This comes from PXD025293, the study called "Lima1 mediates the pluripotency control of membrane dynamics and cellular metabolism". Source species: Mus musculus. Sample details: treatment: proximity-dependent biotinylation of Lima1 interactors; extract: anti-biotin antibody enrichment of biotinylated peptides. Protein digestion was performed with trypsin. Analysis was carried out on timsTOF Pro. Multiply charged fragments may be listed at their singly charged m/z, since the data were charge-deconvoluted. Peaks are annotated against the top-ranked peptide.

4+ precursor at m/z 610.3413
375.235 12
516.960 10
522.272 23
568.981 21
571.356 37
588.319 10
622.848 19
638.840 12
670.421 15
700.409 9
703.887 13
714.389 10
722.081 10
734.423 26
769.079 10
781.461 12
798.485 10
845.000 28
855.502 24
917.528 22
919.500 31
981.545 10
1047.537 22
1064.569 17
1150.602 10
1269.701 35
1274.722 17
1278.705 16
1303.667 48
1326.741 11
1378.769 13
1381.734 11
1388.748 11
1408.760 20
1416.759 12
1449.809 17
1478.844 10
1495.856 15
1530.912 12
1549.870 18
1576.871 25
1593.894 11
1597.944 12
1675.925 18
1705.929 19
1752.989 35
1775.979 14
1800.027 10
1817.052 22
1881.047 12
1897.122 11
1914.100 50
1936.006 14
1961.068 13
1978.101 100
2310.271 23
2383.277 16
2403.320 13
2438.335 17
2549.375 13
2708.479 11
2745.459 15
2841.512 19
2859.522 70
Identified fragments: {"y3": 375.235, "y4": 522.272, "y6": 734.423, "y8": 919.500, "y13": 1495.856, "y16": 1752.989, "y17": 1881.047, "y18": 1978.101, "y21": 2310.271, "b13": 1269.701, "b14(2+)": 703.887, "b16": 1576.871, "b17(3+)": 568.981, "y5-CH4SO": 571.356, "y6-CH4SO": 670.421, "y7-CH4SO": 798.485, "y8-CH4SO": 855.502, "y17-CH4SO": 1817.052, "y18-CH4SO": 1914.100, "y18-NH3": 1961.068, "b14-H2O": 1388.748, "parent": 2438.335}
Rank 1: GAFGKPQGTVARVHIGQVIM[Oxidation]SIR (confidence 99%)
Formula: C107H180N34O29S | Precursor mass error: -0.6 ppm | Cleavages seen: 12 of 22 | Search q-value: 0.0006 | Precursor neutral mass: 2437.336 Da | Stretches of unproven order: G1-A2, F3-K5, G8-V10, A11-V13, V18-I19, S21-R23